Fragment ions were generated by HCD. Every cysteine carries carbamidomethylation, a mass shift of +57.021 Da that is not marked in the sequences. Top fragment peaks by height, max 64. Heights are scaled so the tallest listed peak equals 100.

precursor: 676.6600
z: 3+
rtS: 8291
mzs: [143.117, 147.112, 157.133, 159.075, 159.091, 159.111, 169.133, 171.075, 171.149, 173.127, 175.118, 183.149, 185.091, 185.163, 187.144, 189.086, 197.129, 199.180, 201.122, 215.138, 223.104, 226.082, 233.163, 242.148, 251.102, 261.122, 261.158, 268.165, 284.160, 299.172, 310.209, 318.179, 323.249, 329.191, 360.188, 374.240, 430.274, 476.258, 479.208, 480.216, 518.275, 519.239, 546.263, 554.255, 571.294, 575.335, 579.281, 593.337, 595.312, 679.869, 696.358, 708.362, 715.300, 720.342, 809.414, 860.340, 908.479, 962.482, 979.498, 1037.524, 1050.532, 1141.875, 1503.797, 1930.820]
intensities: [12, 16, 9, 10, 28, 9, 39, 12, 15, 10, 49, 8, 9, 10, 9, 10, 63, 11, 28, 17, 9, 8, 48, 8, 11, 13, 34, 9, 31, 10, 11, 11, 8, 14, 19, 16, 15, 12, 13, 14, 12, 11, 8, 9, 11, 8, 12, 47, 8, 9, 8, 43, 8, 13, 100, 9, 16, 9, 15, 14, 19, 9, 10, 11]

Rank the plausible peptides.
FILVDECNEVTDYAIAR
Confidence: very strong, 99%
Competing matches: none

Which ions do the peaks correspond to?
y7 809.414; y1 175.118; a2 233.163; y5 593.337; y6 708.362; b2 261.158; b3 374.240; y8 908.479; y4 430.274; y9 1037.524; internal VTDY 479.208

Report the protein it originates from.
DNA replication licensing factor MCM6 (MCM6, Q14566), residues 534 to 550.